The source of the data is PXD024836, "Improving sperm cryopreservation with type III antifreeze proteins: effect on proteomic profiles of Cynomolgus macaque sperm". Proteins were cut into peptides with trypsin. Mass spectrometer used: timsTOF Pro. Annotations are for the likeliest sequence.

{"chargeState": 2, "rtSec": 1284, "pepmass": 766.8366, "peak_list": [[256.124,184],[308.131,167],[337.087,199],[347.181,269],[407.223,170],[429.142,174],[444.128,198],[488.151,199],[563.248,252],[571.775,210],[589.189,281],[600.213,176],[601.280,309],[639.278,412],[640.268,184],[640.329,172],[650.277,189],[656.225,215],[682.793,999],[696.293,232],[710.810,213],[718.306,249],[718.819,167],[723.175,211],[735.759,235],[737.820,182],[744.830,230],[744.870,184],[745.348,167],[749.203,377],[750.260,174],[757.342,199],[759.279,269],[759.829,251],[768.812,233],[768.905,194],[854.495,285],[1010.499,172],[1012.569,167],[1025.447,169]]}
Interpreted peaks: no ion series assigned
Proposed peptide: none found